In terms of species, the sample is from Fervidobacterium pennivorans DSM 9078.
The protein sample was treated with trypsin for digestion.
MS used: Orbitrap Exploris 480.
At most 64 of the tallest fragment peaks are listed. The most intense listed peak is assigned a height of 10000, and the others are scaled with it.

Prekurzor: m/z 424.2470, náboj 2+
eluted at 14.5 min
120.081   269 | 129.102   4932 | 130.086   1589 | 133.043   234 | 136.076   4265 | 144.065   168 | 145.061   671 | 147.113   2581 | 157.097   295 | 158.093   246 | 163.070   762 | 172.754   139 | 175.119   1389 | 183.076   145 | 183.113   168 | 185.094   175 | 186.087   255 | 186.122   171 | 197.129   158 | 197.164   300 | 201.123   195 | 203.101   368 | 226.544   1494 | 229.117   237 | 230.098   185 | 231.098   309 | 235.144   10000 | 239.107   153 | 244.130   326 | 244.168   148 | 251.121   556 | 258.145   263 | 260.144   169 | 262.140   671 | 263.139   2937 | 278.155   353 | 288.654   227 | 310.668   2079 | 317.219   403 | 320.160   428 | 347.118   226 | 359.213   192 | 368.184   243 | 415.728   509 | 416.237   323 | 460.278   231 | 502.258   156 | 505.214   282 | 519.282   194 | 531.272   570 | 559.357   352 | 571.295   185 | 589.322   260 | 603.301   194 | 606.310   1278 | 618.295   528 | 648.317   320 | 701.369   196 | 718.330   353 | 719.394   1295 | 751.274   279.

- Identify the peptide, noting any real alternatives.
  KLSSDGIK (good)

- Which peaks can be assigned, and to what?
  129.10 y1-H2O; 130.09 y1-NH3; 147.11 y1; 260.14 y5 2+; 317.22 y3; 415.73 prec-NH3 2+; 502.26 y5-NH3; 519.28 y5; 531.27 b5; 606.31 y6; 701.37 b7; 719.39 y7

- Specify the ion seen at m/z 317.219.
  The peak at m/z 317.219 comes from y3, that is, the last 3 residues (GIK), charge 1+.

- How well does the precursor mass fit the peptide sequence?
  -1.9 ppm, based on a calculated m/z of 424.2478.

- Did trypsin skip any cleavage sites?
  1 left uncut: after K1.